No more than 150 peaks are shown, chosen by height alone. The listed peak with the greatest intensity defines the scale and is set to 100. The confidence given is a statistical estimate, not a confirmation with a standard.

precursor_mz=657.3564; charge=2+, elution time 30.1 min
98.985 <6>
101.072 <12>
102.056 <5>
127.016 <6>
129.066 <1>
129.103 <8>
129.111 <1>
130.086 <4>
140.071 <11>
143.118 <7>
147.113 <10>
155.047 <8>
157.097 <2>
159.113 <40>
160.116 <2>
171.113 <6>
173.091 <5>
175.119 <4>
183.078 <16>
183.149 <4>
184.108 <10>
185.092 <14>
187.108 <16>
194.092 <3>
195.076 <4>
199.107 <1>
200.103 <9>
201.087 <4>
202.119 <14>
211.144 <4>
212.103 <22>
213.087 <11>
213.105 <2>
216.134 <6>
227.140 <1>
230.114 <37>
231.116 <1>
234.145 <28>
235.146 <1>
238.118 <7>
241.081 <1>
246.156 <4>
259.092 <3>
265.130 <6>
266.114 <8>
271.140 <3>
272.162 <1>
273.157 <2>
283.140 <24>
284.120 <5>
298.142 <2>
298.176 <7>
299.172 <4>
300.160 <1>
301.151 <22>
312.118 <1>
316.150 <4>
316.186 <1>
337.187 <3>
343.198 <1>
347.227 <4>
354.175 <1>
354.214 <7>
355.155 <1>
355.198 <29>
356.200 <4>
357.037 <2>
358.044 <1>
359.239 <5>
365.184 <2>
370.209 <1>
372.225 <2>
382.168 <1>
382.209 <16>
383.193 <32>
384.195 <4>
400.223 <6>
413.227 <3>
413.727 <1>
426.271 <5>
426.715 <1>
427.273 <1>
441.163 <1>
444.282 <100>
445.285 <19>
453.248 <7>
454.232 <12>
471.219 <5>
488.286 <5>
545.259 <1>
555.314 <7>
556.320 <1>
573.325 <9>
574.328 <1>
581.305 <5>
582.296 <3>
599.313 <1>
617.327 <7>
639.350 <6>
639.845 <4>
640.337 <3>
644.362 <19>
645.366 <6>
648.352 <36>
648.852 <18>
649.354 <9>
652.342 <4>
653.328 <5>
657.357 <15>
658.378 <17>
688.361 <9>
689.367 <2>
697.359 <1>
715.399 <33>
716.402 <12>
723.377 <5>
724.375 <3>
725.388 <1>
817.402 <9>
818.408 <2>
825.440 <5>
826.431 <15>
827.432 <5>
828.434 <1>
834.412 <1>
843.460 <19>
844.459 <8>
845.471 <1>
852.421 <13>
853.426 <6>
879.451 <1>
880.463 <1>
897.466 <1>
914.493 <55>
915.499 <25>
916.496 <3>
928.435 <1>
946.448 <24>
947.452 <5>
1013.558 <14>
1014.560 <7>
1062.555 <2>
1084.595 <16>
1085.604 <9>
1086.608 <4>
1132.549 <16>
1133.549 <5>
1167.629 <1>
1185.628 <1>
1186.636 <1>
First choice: QTAVAQAAEPLSK
Posterior probability: 0.99
PTMs: none
Monoisotopic mass: 1312.6987 Da
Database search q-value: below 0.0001
Protein match: Parvulin-like PPIase (Pden_2598, A1B591)
Location: 74-86
Species: Paracoccus denitrificans
Order not fixed by the main ion series: Q1-T2
Peak assignments:
ion	m/z
y1	147.113
y2	234.145
y3	347.227
y4	444.282
y5	573.325
y6	644.362
y7	715.399
y8	843.460
y9	914.493
y10	1013.558
y11	1084.595
b2	230.114
b3	301.151
b4	400.223
b6	599.313
y1-H2O	129.103
y1-NH3	130.086
y2-H2O	216.134
y4-H2O	426.271
y5-H2O	555.314
y8-H2O	825.440
y8-NH3	826.431
y8-H2O 2+	413.227
y9-NH3	897.466
y12-H2O	1167.629
b2-H2O	212.103
b2-NH3	213.087
b3-H2O	283.140
b4-H2O	382.209
b4-NH3	383.193
b5-H2O	453.248
b5-NH3	454.232
b6-H2O	581.305
b7-H2O	652.342
b7-NH3	653.328
b8-H2O	723.377
b9-H2O	852.421
b11-H2O	1062.555
a1	101.072
a2	202.119
a3	273.157
a4	372.225
precursor-H2O 2+	648.352
precursor 2+	657.357
int AV-CO	143.118
int AV	171.113
int TA	173.091
int AE-H2O	183.078
int PL-CO	183.149
int AQ	200.103
int AE	201.087
int PL	211.144
int AQA	271.140
int TAV	272.162
int AEP	298.142
int PLS	298.176
int VAQ	299.172
int TAVA	343.198
int AVAQ	370.209
immonium E	102.056
b2-H2O 13C	213.105
b2 13C	231.116
y2 13C	235.146
b4-NH3 13C	384.195
y8-H2O 2+ 13C	413.727
y4-H2O 13C	427.273
y4 13C	445.285
y5-H2O 13C	556.320
y5 13C	574.328
y6 13C	645.366
precursor-H2O 2+ 13C	648.852
precursor-H2O 2+ 13C2	649.354
y7 13C	716.402
b8-H2O 13C	724.375
y8-NH3 13C	827.432
y8-NH3 13C2	828.434
y8 13C	844.459
b9-H2O 13C	853.426
y9 13C	915.499
y9 13C2	916.496
y10 13C	1014.560
y11 13C	1085.604
y11 13C2	1086.608

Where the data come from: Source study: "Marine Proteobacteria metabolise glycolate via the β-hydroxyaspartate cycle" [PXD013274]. The sample was obtained from Paracoccus denitrificans PD1222. The sample: strain: PD1222; material: cells; time: mid-exponential phase; extract: SDS lysate, tryptic peptides (SP3). Proteins were digested with trypsin. Instrument | Q Exactive.